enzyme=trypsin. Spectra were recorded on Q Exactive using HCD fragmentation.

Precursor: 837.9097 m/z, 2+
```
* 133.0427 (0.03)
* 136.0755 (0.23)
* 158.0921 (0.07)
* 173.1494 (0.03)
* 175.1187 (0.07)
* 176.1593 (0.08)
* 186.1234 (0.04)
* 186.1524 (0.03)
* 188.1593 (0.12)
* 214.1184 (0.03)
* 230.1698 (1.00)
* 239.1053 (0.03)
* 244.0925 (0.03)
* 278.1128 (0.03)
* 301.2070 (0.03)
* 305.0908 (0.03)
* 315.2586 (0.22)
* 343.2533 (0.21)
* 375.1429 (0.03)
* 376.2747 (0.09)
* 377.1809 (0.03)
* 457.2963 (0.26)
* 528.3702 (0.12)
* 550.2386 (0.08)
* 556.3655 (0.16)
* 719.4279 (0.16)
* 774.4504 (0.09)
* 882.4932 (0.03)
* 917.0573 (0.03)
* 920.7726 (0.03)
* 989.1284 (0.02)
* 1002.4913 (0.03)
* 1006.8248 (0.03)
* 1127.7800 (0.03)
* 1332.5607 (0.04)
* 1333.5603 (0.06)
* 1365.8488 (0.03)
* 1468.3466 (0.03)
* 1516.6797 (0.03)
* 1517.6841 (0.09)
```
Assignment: [TMT6plex]-INVYYNEASC[Carbamidomethyl]GR (secure)
Mods: a TMT 6/10/11-plex tag on the N-terminus and carbamidomethylation on C10
Molecular formula: C69[13C]4H112N19[15N]O23S
Monoisotopic mass: 1673.8034 Da
Precursor error: +0.8 ppm
Precursor neutral mass: 1673.805 Da
Peaks accounted for: {"intact tag": 230.1698, "b2": 457.2963, "Imm-Y": 136.0755, "a1": 315.2586, "b1": 343.2533, "b4": 719.4279, "b3": 556.3655, "a3": 528.3702, "y5": 550.2386, "y1-NH3": 158.0921, "y1": 175.1187, "internal NV-CO": 186.1234, "y11": 1332.5607, "internal NVY": 377.1809, "Imm-C(cam)": 133.0427, "internal NV": 214.1184, "y3-NH3": 375.1429, "internal NE": 244.0925, "internal YN": 278.1128, "b5": 882.4932, "internal SC[Carbamidomethyl]G": 305.0908}